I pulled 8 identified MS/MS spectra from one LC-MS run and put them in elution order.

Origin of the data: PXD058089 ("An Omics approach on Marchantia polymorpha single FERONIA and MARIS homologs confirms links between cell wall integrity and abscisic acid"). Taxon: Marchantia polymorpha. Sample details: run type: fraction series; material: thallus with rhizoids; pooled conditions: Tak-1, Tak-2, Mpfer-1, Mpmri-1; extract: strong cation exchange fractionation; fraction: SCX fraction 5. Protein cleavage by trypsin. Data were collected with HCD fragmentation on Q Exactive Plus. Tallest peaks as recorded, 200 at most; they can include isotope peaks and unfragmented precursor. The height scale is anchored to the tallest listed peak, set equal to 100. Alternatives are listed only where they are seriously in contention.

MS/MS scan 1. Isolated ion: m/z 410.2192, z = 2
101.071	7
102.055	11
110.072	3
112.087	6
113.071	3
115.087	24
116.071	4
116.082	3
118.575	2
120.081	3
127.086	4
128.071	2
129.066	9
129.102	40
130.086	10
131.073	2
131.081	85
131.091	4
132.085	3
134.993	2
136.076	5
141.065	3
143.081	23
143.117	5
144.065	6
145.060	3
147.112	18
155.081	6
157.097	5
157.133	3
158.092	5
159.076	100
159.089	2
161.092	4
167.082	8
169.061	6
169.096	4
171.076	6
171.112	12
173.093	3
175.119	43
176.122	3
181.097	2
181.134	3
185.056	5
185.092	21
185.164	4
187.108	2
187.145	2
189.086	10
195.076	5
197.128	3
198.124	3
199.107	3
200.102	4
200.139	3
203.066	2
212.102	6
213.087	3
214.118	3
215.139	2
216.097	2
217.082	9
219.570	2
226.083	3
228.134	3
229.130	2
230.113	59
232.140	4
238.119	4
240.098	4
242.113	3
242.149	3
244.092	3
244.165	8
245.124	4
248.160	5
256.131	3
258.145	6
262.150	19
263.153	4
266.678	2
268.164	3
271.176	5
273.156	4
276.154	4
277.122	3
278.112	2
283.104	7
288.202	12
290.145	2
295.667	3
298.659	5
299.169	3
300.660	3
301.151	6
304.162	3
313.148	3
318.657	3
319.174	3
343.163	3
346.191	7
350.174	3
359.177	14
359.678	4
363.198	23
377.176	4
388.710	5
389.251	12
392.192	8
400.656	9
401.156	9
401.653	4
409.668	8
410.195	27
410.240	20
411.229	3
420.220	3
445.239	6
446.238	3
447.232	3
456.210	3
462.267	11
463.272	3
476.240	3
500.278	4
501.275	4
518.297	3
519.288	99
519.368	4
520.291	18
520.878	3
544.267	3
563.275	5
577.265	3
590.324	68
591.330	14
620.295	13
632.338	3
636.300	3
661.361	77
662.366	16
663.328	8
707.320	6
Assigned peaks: 175.119 y1 +R, 262.150 y2 +S, 363.198 y3 +T, 462.267 y4 +V, 519.288 y5 +G, 590.324 y6 +A, 295.667 y6^2, 661.361 y7 +A, 159.076 b2 +SA, 230.113 b3 +A, 301.151 b4 +A, 158.092 y1-NH3, 245.124 y2-NH3, 445.239 y4-NH3, 141.065 b2-H2O, 212.102 b3-H2O, 131.081 a2, 273.156 a4, 101.071 internal AG-CO, 115.087 internal AA-CO, 129.066 internal AG, 129.102 internal GV-CO, 143.081 internal AA, 157.097 internal GV, 161.092 internal TS-CO, 171.076 internal TS-H2O, 189.086 internal TS, 200.102 internal AAG, 214.118 internal AAA, 228.134 internal AGV, 258.145 internal GVT, 299.169 internal AAGV, 112.087 immonium R-NH3, 132.085 a2 iso1, 176.122 y1 iso1, 263.153 y2 iso1, 446.238 y4-NH3 iso1, 463.272 y4 iso1, 520.291 y5 iso1, 591.330 y6 iso1, 662.366 y7 iso1
Ranked matches:
1. SAAAGVTSR | confident

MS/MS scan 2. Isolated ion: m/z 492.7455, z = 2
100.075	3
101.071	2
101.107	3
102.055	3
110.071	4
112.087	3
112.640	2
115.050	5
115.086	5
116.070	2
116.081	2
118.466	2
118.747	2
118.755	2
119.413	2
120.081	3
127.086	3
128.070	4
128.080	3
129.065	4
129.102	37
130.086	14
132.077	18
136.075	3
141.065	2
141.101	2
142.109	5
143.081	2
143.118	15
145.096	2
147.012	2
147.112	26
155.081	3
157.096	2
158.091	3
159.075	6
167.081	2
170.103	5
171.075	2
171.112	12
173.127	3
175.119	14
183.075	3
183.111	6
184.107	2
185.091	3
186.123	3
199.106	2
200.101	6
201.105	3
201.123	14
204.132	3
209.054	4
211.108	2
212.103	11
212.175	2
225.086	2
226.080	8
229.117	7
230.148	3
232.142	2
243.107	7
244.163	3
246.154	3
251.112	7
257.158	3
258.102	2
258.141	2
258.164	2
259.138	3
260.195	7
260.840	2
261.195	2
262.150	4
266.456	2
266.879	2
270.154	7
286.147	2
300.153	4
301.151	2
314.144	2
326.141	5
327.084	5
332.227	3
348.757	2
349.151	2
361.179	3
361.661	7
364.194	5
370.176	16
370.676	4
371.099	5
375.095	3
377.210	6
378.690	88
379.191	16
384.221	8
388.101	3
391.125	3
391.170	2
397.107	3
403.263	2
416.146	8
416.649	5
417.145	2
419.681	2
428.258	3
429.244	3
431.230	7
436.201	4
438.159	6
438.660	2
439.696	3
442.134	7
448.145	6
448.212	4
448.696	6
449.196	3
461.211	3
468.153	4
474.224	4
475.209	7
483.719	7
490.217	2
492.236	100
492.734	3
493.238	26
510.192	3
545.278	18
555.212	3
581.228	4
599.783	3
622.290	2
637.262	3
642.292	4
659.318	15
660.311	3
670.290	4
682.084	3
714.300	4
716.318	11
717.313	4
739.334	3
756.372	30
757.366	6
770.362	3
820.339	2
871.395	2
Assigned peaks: 175.119 y1 +R, 246.154 y2 +A, 431.230 y4 +GQ, 545.278 y5 +N, 659.318 y6 +N, 756.372 y7 +P, 378.690 y7^2, 871.395 y8 +D, 436.201 y8^2, 229.117 b2 +LD, 739.334 b7, 158.091 y1-NH3, 642.292 y6-NH3, 370.176 y7-NH3^2, 211.108 b2-H2O, 201.123 a2, 101.071 immonium Q, 112.087 immonium R-NH3, 370.676 y7-NH3^2 iso1, 379.191 y7^2 iso1
Ranked matches:
1. LDPNNGQAR | confident

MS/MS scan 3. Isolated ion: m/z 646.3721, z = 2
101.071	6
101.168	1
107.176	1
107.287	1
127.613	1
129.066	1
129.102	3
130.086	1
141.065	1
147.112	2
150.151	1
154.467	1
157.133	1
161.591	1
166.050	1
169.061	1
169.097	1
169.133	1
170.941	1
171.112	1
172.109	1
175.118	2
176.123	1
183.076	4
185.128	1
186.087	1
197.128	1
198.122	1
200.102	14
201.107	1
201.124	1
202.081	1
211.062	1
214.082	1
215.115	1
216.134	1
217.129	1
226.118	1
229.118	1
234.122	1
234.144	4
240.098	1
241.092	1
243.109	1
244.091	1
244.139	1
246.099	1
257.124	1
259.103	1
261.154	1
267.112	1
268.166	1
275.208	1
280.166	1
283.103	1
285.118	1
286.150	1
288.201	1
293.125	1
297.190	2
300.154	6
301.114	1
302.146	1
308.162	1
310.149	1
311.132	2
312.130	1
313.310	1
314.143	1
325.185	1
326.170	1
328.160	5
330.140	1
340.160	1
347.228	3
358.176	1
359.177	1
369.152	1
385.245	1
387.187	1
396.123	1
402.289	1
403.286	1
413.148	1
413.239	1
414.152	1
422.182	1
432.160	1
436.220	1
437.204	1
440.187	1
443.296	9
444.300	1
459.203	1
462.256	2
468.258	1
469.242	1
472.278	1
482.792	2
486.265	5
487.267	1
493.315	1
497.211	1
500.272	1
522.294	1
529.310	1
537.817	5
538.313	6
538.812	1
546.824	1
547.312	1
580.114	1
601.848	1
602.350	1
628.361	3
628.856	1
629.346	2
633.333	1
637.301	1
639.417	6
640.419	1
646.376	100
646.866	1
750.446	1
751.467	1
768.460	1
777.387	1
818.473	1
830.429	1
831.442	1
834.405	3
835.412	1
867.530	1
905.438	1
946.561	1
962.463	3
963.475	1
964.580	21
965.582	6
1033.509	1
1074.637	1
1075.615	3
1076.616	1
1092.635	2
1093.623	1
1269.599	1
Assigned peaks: 147.112 y1 +K, 275.208 y2 +K, 443.296 y4 +PA, 639.417 y6 +PV, 768.460 y7 +E, 867.530 y8 +V, 964.580 y9 +P, 482.792 y9^2, 1092.635 y10 +Q, 546.824 y10^2, 200.102 b2 +AQ, 328.160 b3 +Q, 129.102 y1-H2O, 130.086 y1-NH3, 750.446 y7-H2O, 946.561 y9-H2O, 1074.637 y10-H2O, 1075.615 y10-NH3, 537.817 y10-H2O^2, 538.313 y10-NH3^2, 601.848 y11-H2O^2, 183.076 b2-NH3, 310.149 b3-H2O, 311.132 b3-NH3, 172.109 a2, 169.097 internal PA, 169.133 internal PV-CO, 197.128 internal PV, 198.122 internal QP-CO, 201.124 internal VE-CO, 226.118 internal QP, 229.118 internal VE, 257.124 internal QQ, 268.166 internal VPA, 297.190 internal PAK, 308.162 internal PVE-H2O, 325.185 internal QPV, 326.170 internal PVE, 493.315 internal PVPAK, 522.294 internal PVEPV, 101.071 immonium Q, 201.107 b2 iso1, 444.300 y4 iso1, 538.812 y10-NH3^2 iso1, 602.350 y11-H2O^2 iso1, 640.419 y6 iso1, 965.582 y9 iso1, 1076.616 y10-NH3 iso1
Ranked matches:
1. AQQPVEPVPAKK | confident

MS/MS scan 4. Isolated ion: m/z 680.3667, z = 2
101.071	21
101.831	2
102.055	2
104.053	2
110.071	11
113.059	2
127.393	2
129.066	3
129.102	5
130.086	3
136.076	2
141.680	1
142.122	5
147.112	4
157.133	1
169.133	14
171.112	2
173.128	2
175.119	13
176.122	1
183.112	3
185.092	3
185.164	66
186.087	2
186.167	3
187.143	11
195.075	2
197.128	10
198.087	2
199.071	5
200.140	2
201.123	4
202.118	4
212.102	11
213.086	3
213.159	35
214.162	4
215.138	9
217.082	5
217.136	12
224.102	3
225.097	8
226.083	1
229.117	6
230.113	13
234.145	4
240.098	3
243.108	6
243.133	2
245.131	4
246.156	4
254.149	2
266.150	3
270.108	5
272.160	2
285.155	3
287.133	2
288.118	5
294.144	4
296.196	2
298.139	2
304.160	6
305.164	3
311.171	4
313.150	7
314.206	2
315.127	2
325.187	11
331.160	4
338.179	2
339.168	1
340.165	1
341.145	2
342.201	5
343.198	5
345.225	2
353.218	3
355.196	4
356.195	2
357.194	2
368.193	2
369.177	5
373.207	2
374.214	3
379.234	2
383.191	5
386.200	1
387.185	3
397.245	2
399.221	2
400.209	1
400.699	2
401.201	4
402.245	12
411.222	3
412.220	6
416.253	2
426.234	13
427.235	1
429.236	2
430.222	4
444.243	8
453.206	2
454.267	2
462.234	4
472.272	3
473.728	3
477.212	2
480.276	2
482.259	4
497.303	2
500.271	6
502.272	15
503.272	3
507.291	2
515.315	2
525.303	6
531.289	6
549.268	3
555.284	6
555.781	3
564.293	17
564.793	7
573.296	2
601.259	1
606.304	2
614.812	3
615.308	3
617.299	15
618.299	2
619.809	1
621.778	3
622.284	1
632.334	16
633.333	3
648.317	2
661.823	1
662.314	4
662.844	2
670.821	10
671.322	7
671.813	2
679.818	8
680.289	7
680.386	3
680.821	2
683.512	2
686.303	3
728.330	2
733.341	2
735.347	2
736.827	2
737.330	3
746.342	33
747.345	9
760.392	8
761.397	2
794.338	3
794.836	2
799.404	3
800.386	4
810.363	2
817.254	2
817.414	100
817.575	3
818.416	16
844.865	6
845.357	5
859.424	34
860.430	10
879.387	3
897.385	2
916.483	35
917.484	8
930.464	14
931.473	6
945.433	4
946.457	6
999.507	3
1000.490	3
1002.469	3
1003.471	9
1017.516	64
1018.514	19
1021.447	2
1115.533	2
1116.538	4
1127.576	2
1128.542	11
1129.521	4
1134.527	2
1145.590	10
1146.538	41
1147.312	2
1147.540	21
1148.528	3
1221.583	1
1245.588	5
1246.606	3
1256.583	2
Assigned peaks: 175.119 y1 +R, 345.225 y3 +GL, 402.245 y4 +G, 531.289 y5 +E, 632.334 y6 +T, 760.392 y7 +Q, 817.414 y8 +G, 916.483 y9 +V, 1145.590 y11 +QT, 573.296 y11^2, 215.138 b2 +LT, 343.198 b3 +Q, 444.243 b4 +T, 615.308 y6-NH3, 799.404 y8-H2O, 800.386 y8-NH3, 400.209 y8-H2O^2, 400.699 y8-NH3^2, 1127.576 y11-H2O, 564.293 y11-H2O^2, 614.812 y12-H2O^2, 197.128 b2-H2O, 325.187 b3-H2O, 426.234 b4-H2O, 525.303 b5-H2O, 187.143 a2, 416.253 a4, 270.108 internal TEG-H2O, 285.155 internal VGQ, 287.133 internal GQT, 288.118 internal TEG, 313.150 internal TQT-H2O, 331.160 internal TQT, 386.200 internal QTVG, 101.071 immonium Q, 102.055 immonium E, 176.122 y1 iso1, 427.235 b4-H2O iso1, 564.793 y11-H2O^2 iso1, 633.333 y6 iso1, 761.397 y7 iso1, 818.416 y8 iso1, 917.484 y9 iso1
Ranked matches:
1. LTQTVGQTEGGLR | confident

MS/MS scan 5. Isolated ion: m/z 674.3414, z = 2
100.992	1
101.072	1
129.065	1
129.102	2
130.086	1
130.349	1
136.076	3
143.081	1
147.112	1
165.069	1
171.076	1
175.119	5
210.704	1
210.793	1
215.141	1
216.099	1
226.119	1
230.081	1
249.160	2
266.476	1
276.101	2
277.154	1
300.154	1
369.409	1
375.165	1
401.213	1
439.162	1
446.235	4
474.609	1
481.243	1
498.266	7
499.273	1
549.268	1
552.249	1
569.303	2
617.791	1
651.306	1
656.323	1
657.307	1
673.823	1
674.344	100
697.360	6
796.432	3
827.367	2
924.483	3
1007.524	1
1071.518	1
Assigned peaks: 175.119 y1 +R, 401.213 y3 +PE, 498.266 y4 +P, 569.303 y5 +A, 697.360 y6 +Q, 796.432 y7 +V, 924.483 y8 +Q, 1071.518 y9 +M(ox), 617.791 y10^2 +Y, 277.154 b2 +IY, 552.249 b4 +M(ox)Q, 651.306 b5 +V, 481.243 y4-NH3, 1007.524 y9-CH4SO, 249.160 a2, 276.101 internal M(ox)Q, 375.165 internal M(ox)QV, 439.162 internal YM(ox)Q, 101.072 immonium Q, 136.076 immonium Y, 499.273 y4 iso1
Ranked matches:
1. IYM(ox)QVQAPPER | confident

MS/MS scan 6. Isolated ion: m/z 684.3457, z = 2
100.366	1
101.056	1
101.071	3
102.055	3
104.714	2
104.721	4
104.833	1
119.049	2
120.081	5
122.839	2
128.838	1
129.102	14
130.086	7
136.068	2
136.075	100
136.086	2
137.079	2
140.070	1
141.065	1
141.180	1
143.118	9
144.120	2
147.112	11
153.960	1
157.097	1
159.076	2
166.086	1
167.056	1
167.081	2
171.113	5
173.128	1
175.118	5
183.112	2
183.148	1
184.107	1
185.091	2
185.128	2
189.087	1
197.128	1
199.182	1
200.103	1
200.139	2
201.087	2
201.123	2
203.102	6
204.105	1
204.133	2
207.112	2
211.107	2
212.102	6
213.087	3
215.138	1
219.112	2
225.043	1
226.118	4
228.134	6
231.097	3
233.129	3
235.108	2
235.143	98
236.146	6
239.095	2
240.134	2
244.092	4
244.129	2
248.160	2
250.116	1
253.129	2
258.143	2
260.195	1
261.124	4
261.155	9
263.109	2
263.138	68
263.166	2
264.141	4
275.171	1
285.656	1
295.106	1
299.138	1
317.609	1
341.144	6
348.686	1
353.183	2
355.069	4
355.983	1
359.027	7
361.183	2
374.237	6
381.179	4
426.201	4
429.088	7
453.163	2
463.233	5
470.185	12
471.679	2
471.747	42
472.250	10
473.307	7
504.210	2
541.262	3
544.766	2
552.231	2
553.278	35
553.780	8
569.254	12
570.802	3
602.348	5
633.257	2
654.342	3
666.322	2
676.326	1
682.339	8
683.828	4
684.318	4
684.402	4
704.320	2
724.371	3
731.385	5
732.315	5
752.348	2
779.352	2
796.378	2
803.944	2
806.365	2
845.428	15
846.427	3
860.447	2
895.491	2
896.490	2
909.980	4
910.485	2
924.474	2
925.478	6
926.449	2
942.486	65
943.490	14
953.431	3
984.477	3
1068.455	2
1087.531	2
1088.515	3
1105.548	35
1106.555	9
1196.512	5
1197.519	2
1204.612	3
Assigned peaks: 147.112 y1 +K, 261.155 y2 +N, 374.237 y3 +L, 473.307 y4 +V, 602.348 y5 +E, 731.385 y6 +E, 845.428 y7 +N, 942.486 y8 +P, 471.747 y8^2, 1105.548 y9 +Y, 553.278 y9^2, 1204.612 y10 +V, 263.138 b2 +YV, 426.201 b3 +Y, 129.102 y1-H2O, 130.086 y1-NH3, 244.129 y2-NH3, 924.474 y8-H2O, 463.233 y8-NH3^2, 1087.531 y9-H2O, 1088.515 y9-NH3, 544.766 y9-NH3^2, 235.143 a2, 184.107 internal PN-CO, 200.139 internal LN-CO, 212.102 internal PN, 228.134 internal LN, 233.129 internal YP-CO, 244.092 internal NE, 261.124 internal YP, 341.144 internal PNE, 470.185 internal PNEE, 504.210 internal YPNE, 569.254 internal PNEEV, 682.339 internal PNEEVL, 102.055 immonium E, 136.075 immonium Y, 137.079 immonium Y iso1, 236.146 a2 iso1, 264.141 b2 iso1, 472.250 y8^2 iso1, 553.780 y9^2 iso1, 846.427 y7 iso1, 943.490 y8 iso1, 1106.555 y9 iso1
Ranked matches:
1. YVYPNEEVLNK | confident

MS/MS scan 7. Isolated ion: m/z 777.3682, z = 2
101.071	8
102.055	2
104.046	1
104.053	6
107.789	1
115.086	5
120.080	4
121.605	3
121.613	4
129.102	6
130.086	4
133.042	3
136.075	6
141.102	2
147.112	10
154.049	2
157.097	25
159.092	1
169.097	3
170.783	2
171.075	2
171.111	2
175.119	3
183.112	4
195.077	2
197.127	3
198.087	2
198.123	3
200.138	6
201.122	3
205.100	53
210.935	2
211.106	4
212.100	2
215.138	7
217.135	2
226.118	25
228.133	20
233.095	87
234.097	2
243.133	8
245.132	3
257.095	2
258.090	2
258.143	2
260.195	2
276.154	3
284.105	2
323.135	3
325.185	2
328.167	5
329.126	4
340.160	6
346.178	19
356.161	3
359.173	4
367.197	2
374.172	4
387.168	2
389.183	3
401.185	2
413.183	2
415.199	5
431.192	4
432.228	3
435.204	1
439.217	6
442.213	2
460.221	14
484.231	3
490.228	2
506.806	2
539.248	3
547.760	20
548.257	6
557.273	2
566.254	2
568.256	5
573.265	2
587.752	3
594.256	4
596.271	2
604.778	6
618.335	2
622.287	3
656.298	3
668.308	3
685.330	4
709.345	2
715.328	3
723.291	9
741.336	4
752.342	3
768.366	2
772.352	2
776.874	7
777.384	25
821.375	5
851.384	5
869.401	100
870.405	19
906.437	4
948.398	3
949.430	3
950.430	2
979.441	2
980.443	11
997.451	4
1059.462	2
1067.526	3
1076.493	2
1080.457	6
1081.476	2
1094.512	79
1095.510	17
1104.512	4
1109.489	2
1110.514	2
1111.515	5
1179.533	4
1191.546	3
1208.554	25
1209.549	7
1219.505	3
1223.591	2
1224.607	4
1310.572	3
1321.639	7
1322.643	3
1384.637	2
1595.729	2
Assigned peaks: 147.112 y1 +K, 276.154 y2 +E, 439.217 y3 +Y, 568.256 y4 +E, 715.328 y5 +F, 772.352 y6 +G, 869.401 y7 +P, 435.204 y7^2, 997.451 y8 +Q, 1094.512 y9 +P, 547.760 y9^2, 1208.554 y10 +N, 604.778 y10^2, 1321.639 y11 +I, 233.095 b2 +TM, 346.178 b3 +I, 460.221 b4 +N, 557.273 b5 +P, 685.330 b6 +Q, 129.102 y1-H2O, 130.086 y1-NH3, 258.143 y2-H2O, 851.384 y7-H2O, 979.441 y8-H2O, 490.228 y8-H2O^2, 1076.493 y9-H2O, 539.248 y9-NH3^2, 596.271 y10-NH3^2, 328.167 b3-H2O, 442.213 b4-H2O, 668.308 b6-NH3, 205.100 a2, 432.228 a4, 768.366 prec-H2O^2, 198.123 internal PQ-CO, 200.138 internal IN-CO, 212.100 internal NP, 217.135 internal MI-CO, 226.118 internal PQ, 228.133 internal IN, 245.132 internal MI, 325.185 internal INP, 340.160 internal NPQ, 359.173 internal MIN, 431.192 internal PGFE, 594.256 internal PGFEY, 656.298 internal PQPGFE, 723.291 internal PGFEYE, 101.071 immonium Q, 102.055 immonium E, 104.053 immonium M, 120.080 immonium F, 136.075 immonium Y, 234.097 b2 iso1, 548.257 y9^2 iso1, 870.405 y7 iso1, 1095.510 y9 iso1, 1209.549 y10 iso1, 1322.643 y11 iso1
Ranked matches:
1. TMINPQPGFEYEK | confident

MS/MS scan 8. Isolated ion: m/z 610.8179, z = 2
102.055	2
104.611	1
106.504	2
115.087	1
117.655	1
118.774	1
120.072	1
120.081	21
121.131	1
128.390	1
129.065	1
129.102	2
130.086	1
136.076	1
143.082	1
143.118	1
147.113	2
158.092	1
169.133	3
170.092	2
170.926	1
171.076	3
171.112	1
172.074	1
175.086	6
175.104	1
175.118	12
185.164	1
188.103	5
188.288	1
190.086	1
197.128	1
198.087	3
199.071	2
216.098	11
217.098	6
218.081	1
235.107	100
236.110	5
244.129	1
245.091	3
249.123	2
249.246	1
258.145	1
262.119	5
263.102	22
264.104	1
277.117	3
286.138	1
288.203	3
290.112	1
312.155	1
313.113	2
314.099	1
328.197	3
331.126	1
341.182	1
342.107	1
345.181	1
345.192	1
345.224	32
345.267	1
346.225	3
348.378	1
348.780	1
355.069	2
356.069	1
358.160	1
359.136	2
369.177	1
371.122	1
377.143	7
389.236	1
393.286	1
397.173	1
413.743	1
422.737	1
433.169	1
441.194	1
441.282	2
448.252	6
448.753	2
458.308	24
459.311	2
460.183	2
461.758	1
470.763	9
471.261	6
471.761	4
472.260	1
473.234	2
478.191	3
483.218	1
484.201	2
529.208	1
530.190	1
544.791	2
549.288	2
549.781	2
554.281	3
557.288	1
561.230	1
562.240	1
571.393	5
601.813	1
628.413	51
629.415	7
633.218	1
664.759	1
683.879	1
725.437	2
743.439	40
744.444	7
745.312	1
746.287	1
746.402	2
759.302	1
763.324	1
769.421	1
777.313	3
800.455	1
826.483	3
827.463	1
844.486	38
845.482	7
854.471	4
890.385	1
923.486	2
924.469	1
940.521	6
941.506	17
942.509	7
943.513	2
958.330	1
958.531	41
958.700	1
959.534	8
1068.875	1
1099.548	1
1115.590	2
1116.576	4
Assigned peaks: 175.118 y1 +R, 288.203 y2 +L, 345.224 y3 +G, 458.308 y4 +I, 571.393 y5 +L, 628.413 y6 +G, 743.439 y7 +D, 844.486 y8 +T, 958.531 y9 +N, 263.102 b2 +DF, 377.143 b3 +N, 478.191 b4 +T, 763.324 b7 +DGL, 158.092 y1-NH3, 328.197 y3-NH3, 441.282 y4-NH3, 826.483 y8-H2O, 827.463 y8-NH3, 413.743 y8-H2O^2, 940.521 y9-H2O, 941.506 y9-NH3, 470.763 y9-H2O^2, 544.791 y10-NH3^2, 245.091 b2-H2O, 359.136 b3-H2O, 460.183 b4-H2O, 633.218 b6-NH3, 745.312 b7-H2O, 235.107 a2, 601.813 prec-H2O^2, 143.118 internal GL-CO, 171.112 internal GL, 188.103 internal NT-CO, 198.087 internal NT-H2O, 216.098 internal NT, 262.119 internal FN, 286.138 internal DGL, 313.113 internal NTD-H2O, 331.126 internal NTD, 120.081 immonium F, 236.110 a2 iso1, 264.104 b2 iso1, 346.225 y3 iso1, 459.311 y4 iso1, 471.261 y9-H2O^2 iso1, 471.761 y9-H2O^2 iso2, 472.260 y9-H2O^2 iso3, 629.415 y6 iso1, 744.444 y7 iso1, 845.482 y8 iso1, 959.534 y9 iso1
Ranked matches:
1. DFNTDGLIGLR | confident
Another precursor seems to contribute: KDDAMSELPVDELIEK, charge 3, m/z 611.31; its peaks: 147.113 y1, 244.129 b2, 389.236 y3, 561.230 b5, 890.385 b8, 942.509 y8